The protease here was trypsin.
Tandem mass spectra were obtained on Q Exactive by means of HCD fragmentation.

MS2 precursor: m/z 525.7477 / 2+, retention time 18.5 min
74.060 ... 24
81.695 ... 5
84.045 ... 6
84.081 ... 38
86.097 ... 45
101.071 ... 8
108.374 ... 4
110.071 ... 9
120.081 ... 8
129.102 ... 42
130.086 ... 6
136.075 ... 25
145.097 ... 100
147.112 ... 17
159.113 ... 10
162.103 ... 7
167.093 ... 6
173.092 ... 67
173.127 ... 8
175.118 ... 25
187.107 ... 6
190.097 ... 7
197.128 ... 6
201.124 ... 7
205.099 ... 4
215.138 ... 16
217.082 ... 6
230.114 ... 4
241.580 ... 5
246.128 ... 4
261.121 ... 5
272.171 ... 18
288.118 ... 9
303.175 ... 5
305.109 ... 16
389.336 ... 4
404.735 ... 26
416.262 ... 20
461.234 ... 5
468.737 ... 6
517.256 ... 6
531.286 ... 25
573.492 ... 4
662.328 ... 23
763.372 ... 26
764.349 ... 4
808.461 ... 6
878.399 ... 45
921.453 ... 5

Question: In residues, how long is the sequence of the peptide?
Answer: The peptide has 9 residues.

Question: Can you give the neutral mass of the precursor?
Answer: 1049.481 Da, where the mass equals 2 times (m/z − 1.00728).

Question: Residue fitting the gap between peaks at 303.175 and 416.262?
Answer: The spacing comes out at 113.087. That corresponds to leucine or isoleucine (L/I), residue mass 113.084.

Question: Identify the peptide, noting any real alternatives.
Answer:
#1 TADTMDIQR - near certain, 99%

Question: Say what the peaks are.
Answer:
74.060  a1
84.045  immonium Q-NH3
86.097  immonium L/I
101.071  immonium Q
145.097  a2
173.092  b2
175.118  y1
217.082  DT internal
288.118  b3
303.175  y2
416.262  y3
531.286  y4
662.328  y5
763.372  y6
878.399  y7

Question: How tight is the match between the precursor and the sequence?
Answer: -0.3 ppm, based on a calculated m/z of 525.7479.

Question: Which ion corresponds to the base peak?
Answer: m/z 145.097 is assigned as a2, that is, the first 2 residues (TA), charge 1+, minus CO.

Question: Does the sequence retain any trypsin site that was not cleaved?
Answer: Zero.

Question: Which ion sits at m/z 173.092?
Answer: m/z 173.092 is due to b2, that is, the first 2 residues (TA), charge 1+.